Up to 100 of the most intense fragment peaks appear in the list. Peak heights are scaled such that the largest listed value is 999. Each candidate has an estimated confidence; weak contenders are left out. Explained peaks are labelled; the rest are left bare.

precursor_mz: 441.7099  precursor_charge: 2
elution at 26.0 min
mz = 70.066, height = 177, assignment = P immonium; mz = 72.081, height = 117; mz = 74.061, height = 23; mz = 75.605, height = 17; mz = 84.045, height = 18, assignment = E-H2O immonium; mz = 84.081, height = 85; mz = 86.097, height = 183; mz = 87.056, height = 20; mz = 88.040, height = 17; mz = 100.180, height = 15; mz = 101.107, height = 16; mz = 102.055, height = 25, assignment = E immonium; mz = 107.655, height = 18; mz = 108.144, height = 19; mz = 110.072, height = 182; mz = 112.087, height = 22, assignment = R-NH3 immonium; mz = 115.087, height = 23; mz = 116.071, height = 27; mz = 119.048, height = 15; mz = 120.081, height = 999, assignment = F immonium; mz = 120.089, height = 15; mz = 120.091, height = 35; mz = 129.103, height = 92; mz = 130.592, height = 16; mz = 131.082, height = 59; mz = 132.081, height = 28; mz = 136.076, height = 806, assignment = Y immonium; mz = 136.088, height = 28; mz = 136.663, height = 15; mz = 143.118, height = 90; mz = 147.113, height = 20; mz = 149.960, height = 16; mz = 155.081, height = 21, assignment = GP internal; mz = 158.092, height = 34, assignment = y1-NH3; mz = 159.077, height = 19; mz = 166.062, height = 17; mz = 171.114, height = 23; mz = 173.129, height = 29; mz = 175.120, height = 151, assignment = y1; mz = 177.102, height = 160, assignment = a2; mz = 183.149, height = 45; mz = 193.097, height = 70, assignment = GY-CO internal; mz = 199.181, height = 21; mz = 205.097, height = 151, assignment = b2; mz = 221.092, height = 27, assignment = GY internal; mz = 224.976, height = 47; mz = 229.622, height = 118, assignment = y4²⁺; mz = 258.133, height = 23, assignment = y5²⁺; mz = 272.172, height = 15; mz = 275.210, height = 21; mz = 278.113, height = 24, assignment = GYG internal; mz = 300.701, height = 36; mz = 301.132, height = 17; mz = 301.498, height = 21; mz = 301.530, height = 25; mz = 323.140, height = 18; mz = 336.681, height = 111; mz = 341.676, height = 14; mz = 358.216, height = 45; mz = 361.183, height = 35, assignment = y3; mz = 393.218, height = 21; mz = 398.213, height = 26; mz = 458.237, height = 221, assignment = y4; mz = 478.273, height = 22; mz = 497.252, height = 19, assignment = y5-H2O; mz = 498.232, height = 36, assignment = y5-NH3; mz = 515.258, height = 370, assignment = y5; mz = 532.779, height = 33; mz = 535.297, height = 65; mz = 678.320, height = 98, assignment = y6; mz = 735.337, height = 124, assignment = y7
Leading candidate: FGYGPGER (0.99)
Modifications: none; Calculated mass: 881.4032 Da; Bonds covered: 6 of 7; Residues the ladder does not order: G6-E7

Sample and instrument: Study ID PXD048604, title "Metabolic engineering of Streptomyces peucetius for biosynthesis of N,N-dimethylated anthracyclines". The sample comes from Streptomyces peucetius subsp. caesius. Digest: trypsin. The spectra come from Q Exactive HF, and fragmentation was by HCD.